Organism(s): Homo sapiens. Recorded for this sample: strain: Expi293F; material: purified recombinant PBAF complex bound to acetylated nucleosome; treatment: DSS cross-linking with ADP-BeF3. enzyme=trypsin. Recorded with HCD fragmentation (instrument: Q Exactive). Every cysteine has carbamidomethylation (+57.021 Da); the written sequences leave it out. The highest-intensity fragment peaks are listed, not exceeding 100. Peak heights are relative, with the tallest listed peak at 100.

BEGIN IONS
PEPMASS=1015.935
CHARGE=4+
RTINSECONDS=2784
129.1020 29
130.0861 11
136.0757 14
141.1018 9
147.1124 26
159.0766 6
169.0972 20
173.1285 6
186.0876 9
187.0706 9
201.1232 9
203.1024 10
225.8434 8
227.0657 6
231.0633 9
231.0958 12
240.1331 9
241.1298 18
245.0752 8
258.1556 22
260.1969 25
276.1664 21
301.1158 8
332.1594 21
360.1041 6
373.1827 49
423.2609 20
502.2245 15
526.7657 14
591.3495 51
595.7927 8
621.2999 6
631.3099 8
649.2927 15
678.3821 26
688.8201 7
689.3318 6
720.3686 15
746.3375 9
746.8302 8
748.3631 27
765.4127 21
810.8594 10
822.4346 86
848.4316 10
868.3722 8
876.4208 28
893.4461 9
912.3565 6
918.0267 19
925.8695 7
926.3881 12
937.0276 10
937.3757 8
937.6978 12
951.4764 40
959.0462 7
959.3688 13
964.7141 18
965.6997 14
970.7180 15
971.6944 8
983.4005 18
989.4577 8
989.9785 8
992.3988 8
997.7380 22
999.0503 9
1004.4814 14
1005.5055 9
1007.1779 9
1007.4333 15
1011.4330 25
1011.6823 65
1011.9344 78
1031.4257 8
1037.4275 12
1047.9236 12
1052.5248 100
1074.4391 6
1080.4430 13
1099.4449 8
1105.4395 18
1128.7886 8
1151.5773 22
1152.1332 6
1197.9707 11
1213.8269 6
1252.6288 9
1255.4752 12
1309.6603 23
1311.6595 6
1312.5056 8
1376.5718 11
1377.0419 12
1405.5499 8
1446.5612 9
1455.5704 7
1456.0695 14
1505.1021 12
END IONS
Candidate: TRN[Deamidated]EFVQKGEADDEDDDEDGQDNQGTVTEGSSPAYLK - 0.98
Molecular formula: C165H250N46O74
Intensity explained: 77%
Bonds covered: 30 of 36
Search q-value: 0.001
Protein's organism: Homo sapiens
Order not fixed by the main ion series: T1-R2, K8-E10, G20-Q21, P33-A34
Peak annotations: y1-H2O+ 129.10 | y1-NH3+ 130.09 | imm Y 136.08 | int PA-CO 141.10 | y1+ 147.11 | int GT 159.08 | int PA 169.10 | int TV-CO 173.13 | int GQ 186.09 | int GE 187.07 | int TV 201.12 | int TE-CO 203.10 | int N[Deamidated]E-H2O 227.07 | int TE 231.10 | b2-NH3+ 241.13 | int N[Deamidated]E 245.08 | b2+ 258.16 | y2+ 260.20 | int DGQ 301.12 | int PAY 332.16 | int DDE 360.10 | b3+ 373.18 | y3+ 423.26 | b4+ 502.22 | y10++ 526.77 | y5+ 591.35 | b10++ 595.79 | a5+ 621.30 | b11++ 631.31 | b5+ 649.29 | y6+ 678.38 | b12++ 688.82 | a6+ 720.37 | b13++ 746.34 | b6+ 748.36 | y7+ 765.41 | b14++ 810.86 | y8+ 822.43 | b15++ 868.37 | b7+ 876.42 | b24+++ 918.03 | b25+++ 937.03 | y9+ 951.48 | b26+++ 970.72 | b17++ 983.40 | p-H2O++++ 1011.43 | p-NH3++++ 1011.68 | p-NH3++++ 13C 1011.93 | b28+++ 1037.43 | b18++ 1047.92 | y10+ 1052.52 | b29+++ 1080.44 | b30+++ 1099.44 | b19++ 1105.44 | b21++ 1197.97 | y12+ 1252.63 | b22++ 1255.48 | y13+ 1309.66 | b23++ 1312.51 | b26-H2O++ 1446.56 | b26++ 1455.57 | b26++ 13C 1456.07 | b27++ 1505.10